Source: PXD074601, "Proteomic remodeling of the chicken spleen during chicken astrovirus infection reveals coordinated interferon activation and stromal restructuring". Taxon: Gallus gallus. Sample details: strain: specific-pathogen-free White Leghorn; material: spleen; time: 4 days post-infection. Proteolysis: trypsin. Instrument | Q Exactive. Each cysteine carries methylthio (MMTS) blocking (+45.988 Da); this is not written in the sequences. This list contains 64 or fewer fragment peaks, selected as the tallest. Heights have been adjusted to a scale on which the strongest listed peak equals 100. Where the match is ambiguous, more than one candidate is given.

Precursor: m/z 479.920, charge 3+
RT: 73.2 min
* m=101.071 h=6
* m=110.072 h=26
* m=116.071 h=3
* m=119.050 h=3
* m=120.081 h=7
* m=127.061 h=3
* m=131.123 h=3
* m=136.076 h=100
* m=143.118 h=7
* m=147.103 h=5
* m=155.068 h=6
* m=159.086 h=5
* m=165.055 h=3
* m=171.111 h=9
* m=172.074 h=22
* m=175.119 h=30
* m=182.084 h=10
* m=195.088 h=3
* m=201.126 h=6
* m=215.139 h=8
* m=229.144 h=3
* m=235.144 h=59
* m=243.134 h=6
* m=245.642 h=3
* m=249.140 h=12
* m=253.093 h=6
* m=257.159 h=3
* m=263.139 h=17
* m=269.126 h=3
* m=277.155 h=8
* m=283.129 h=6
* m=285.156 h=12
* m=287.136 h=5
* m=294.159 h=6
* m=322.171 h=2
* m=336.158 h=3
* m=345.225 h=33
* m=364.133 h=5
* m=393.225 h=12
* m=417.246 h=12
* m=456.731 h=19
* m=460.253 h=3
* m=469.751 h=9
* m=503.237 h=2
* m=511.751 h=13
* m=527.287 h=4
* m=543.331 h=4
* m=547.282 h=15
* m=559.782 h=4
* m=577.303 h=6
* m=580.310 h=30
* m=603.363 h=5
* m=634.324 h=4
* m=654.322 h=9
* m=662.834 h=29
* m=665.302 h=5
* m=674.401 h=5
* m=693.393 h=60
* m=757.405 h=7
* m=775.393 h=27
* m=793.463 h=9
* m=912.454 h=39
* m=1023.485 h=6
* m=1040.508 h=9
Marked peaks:
mz,ion
175.12,y(1)+ +R
345.23,y(3)+ +GL
460.25,y(4)+ +D
547.28,y(5)+ +S
775.39,y(7)+ +DL
912.45,y(8)+ +H
456.73,y(8)++
1040.51,y(9)+ +Q
577.30,y(10)++ +L
634.32,y(11)++ +N
662.83,y(12)++ +G
171.11,b(2)+ +IG
285.16,b(3)+ +N
322.17,y(6)-NH3++
1023.49,y(9)-NH3+
511.75,y(9)-H2O++
654.32,y(12)-NH3++
143.12,a(2)+
257.16,a(3)+
101.07,immonium Q
110.07,immonium H
Interpretation: IGNLQHDLSDGLR
Confidence: 99%
Modified residues: none
Molecular formula: C60H100N20O21
Explained intensity: 38%
Bond coverage: 10 of 12
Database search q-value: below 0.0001